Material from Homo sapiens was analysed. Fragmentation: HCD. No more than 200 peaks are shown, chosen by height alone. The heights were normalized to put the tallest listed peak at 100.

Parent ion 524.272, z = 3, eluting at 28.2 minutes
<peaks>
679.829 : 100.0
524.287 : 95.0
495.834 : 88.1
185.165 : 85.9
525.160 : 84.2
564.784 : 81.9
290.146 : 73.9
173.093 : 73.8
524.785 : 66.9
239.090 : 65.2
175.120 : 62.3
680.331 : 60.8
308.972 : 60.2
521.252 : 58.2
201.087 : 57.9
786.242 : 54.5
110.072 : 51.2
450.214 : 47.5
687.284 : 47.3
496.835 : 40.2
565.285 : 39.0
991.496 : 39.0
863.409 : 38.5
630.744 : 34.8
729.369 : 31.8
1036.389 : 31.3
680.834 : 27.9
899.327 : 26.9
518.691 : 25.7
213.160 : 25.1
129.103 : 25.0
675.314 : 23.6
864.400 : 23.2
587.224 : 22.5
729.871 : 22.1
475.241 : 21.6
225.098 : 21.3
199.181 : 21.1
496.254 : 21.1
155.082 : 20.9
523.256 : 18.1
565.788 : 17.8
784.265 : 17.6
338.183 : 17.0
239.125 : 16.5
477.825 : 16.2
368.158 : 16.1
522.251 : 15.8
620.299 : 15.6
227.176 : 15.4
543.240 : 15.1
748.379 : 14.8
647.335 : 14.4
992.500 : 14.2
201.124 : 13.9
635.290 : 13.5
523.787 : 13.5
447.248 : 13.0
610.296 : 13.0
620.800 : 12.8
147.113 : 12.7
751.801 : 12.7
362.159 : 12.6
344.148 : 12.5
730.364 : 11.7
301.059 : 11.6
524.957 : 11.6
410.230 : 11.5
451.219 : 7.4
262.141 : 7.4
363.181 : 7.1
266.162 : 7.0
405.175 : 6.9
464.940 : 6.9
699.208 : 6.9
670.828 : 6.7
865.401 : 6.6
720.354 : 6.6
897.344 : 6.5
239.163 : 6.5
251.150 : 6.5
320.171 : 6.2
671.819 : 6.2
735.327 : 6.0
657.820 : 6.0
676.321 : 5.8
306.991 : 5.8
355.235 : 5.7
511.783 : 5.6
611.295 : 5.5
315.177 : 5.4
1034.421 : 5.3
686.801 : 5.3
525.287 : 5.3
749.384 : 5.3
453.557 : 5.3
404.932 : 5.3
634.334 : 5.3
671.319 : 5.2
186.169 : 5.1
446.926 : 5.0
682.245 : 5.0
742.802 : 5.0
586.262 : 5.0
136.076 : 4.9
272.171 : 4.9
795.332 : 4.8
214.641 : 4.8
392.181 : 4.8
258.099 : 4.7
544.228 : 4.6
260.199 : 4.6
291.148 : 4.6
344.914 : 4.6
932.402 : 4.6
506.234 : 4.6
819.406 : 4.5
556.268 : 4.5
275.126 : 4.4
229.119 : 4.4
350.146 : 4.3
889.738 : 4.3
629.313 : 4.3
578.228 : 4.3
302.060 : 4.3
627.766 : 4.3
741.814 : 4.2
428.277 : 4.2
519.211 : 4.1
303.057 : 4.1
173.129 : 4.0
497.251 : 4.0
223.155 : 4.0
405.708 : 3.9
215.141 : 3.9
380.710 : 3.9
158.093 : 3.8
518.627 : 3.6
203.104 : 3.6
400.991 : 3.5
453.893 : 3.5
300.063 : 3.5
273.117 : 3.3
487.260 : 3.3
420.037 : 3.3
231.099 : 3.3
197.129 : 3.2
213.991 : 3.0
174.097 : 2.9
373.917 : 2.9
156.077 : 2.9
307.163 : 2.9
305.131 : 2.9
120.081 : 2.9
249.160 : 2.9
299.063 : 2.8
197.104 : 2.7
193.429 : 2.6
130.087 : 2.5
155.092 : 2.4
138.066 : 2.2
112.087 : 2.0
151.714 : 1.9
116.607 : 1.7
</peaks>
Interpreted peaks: y1 175.120, y3 363.181, y4 450.214, y5 521.252, y6 634.334, y7 748.379, y8 863.409, y9 991.496, y9 2+ 496.254, y10 2+ 564.784, y12 2+ 679.829, y12 3+ 453.557, y13 2+ 729.369, b2 213.160, y1-NH3 158.093, y10-NH3 2+ 556.268, y11-H2O 2+ 620.299, y12-H2O 2+ 670.828, y12-NH3 2+ 671.319, y13-H2O 2+ 720.354, a2 185.165, internal TEH-H2O 350.146, internal TEH 368.158, imm H 110.072, imm R-NH3 112.087, a2 iso1 186.169, y4 iso1 451.219, y12 3+ iso1 453.893, y5 iso1 522.251, y10 2+ iso1 565.285, y10 2+ iso2 565.788, y11-H2O 2+ iso1 620.800, y12-NH3 2+ iso1 671.819, y12 2+ iso1 680.331, y12 2+ iso2 680.834, y13 2+ iso1 729.871, y7 iso1 749.384, y9 iso1 992.500
Proposed sequence: IVTEHKN(deam)NLASGMR
Match probability: 98%
Formula: C65H111N21O22S
Calculated mass: 1569.7933 Da
Share of listed intensity explained: 36%
Source protein: Gametocyte-specific factor 1 (GTSF1, Q8WW33)
Protein positions: 136-149
Organism: Homo sapiens